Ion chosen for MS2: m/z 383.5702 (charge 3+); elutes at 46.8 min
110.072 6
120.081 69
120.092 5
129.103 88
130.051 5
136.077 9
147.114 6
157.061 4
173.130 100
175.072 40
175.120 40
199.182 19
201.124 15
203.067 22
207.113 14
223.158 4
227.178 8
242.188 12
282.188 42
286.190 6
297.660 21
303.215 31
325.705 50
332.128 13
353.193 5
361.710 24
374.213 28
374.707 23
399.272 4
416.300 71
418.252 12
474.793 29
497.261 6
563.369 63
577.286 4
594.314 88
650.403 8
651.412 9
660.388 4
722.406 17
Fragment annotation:
173.130 → a(2)
594.314 → y(4)
175.120 → y(1)
474.793 → y(7)(2+)
361.710 → y(5)(2+)
297.660 → y(4)(2+)
722.406 → y(5)
201.124 → b(2)
418.252 → y(6)(2+)
497.261 → y(3)
110.072 → immonium H
353.193 → y(5)-NH3(2+)
577.286 → y(4)-NH3
Possible sequences: {"SLLLKPH[+57.0215]QR": "moderate"}

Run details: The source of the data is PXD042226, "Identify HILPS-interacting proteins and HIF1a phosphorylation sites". Derived from Homo sapiens. Enzymatic digestion was performed using trypsin. Which instrument and fragmentation? Q Exactive and HCD.